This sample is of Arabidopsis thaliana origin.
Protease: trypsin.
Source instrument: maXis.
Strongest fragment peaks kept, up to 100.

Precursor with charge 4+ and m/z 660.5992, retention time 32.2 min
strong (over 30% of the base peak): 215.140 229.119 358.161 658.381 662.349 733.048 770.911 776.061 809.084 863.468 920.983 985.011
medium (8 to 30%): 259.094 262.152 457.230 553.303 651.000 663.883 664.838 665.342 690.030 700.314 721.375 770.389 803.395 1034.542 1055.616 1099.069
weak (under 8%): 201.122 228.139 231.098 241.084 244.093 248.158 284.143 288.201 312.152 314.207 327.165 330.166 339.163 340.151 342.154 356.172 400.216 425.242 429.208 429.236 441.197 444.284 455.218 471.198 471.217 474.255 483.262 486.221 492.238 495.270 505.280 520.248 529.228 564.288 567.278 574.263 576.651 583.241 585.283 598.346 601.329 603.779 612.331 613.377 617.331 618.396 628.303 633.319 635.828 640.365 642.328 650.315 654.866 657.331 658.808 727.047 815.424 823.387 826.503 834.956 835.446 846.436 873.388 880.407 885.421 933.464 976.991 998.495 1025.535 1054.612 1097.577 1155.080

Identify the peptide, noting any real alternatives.
#1 TIVEEVQDGKVISSREQVHQTTR (very strong, 99%)

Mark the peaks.
642.328  y5
998.495  y8
664.838  y11++
721.375  y12++
770.911  y13++
834.956  y14++
863.468  y15++
920.983  y16++
985.011  y17++
1034.542  y18++
690.030  y18+++
1099.069  y19++
733.048  y19+++
776.061  y20+++
809.084  y21+++
215.140  b2
314.207  b3
1025.535  y18-H2O++
1155.080  y20-NH3++
425.242  b4-H2O
340.151  VEE-H2O internal
358.161  VEE internal
400.216  DGKV internal
429.208  QDGK internal
457.230  VEEV internal
486.221  EEVQ internal
665.342  y11++ M+1

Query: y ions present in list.
y5, y8, y11, y12, y13, y14, y15, y16, y17, y18, y19, y20 and y21.